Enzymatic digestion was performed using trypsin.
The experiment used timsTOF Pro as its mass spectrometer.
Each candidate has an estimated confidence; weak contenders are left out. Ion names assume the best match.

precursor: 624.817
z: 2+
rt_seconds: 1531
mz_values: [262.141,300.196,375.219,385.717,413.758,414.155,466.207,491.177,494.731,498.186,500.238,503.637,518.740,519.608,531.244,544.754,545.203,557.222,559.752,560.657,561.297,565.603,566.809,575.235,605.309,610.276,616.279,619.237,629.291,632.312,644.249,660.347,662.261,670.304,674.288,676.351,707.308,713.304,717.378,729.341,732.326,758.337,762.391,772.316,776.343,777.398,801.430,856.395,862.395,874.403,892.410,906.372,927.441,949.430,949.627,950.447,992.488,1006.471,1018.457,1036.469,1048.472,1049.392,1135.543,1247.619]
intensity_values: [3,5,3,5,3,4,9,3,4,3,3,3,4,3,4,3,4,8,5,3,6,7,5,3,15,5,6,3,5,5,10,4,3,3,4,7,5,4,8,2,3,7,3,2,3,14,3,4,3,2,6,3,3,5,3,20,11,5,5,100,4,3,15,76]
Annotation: 262.141 y2, 375.219 y3, 605.309 y5, 676.351 y6, 777.398 y7, 892.410 y8, 949.430 y9, 1036.469 y10, 518.740 y10 2+, 1135.543 y11, 300.196 b3, 874.403 b9, 1018.457 y10-H2O, 559.752 y11-NH3 2+, 856.395 b9-H2O
Call: IVSGDTAETLDK
Probability: 99%
Not ruled out: n/a
Modifications: none
Monoisotopic mass: 1247.6245 Da
Matched intensity: 39%
Cleavages seen: 9 of 11
Precursor neutral mass: 1247.619 Da
Order not fixed by the main ion series: E8-T9, D11-K12